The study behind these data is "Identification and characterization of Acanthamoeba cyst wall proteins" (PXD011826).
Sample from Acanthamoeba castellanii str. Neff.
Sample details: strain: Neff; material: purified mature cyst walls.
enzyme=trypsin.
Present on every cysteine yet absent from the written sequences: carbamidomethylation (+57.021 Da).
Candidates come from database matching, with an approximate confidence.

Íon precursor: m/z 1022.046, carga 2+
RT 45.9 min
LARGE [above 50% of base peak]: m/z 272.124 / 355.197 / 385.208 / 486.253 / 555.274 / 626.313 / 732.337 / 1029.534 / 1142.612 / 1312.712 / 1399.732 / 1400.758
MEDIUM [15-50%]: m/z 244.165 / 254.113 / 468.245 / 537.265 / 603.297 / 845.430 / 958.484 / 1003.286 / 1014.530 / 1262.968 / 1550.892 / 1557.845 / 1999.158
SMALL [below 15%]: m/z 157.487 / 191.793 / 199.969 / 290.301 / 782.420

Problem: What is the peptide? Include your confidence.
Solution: (+42.01)-ATGLTSASGLLALLEETEPK, confident

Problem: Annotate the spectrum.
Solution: {"y2 +PK": 244.165, "y5 +ETE": 603.297, "y6 +E": 732.337, "y7 +L": 845.430, "y9 +AL": 1029.534, "y10 +L": 1142.612, "y12 +GL": 1312.712, "y15 +SAS": 1557.845, "b3 +(+42.01)-ATG": 272.124, "b4 +L": 385.208, "b5 +T": 486.253, "b11": 1014.530, "y3-H2O": 355.197, "b3-H2O": 254.113, "b5-H2O": 468.245, "b6-H2O": 555.274, "b7-H2O": 626.313}